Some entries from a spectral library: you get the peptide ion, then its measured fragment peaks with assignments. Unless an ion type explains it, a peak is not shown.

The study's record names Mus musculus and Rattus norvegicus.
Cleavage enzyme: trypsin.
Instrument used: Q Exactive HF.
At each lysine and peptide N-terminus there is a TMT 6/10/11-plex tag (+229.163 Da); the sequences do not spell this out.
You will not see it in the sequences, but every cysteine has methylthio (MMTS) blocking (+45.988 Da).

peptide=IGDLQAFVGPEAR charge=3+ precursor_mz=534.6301
    120.080 (int. 0.48) (F immonium)
    155.080 (int. 0.09) (int GP)
    158.091 (int. 0.06) (y1-NH3)
    175.118 (int. 0.13) (y1)
    199.106 (int. 0.05) (int PE-CO)
    227.101 (int. 0.06) (int PE)
    229.128 (int. 0.03) (y2-NH3)
    230.169 (int. 0.21) (intact tag)
    236.628 (int. 0.03) (y4++)
    246.154 (int. 0.19) (y2)
    284.122 (int. 0.05) (int GPE)
    298.138 (int. 0.02) (int PEA)
    315.257 (int. 0.06) (a1)
    343.252 (int. 0.08) (b1)
    375.196 (int. 0.03) (y3)
    400.273 (int. 0.07) (b2)
    455.222 (int. 0.03) (y4-NH3)
    472.248 (int. 0.11) (y4)
    512.244 (int. 0.06) (y5-NH3)
    515.299 (int. 1.00) (b3)
    529.270 (int. 0.46) (y5)
    600.389 (int. 0.03) (a4)
    628.336 (int. 0.27) (y6)
    628.383 (int. 0.21) (b4)
    728.446 (int. 0.05) (a5)
    756.441 (int. 0.24) (b5)
    775.405 (int. 0.14) (y7)
    799.482 (int. 0.04) (a6)
    827.477 (int. 0.27) (b6)
    846.441 (int. 0.13) (y8)
    974.547 (int. 0.07) (b7)
Confidence: high

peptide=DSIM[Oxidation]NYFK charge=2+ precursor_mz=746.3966
    120.080 (int. 0.06) (F immonium)
    136.075 (int. 0.03) (Y immonium)
    230.169 (int. 0.52) (intact tag)
    317.200 (int. 0.02) (a1)
    345.195 (int. 0.16) (b1)
    376.274 (int. 0.12) (y1)
    404.232 (int. 0.09) (a2)
    432.226 (int. 0.08) (b2)
    517.315 (int. 0.11) (a3)
    523.341 (int. 0.03) (y2)
    545.308 (int. 0.03) (b3)
    628.347 (int. 0.03) (b4-CH4SO)
    714.396 (int. 1.00) (p-CH4SO++)
    737.393 (int. 0.03) (p-H2O++)
Confidence: high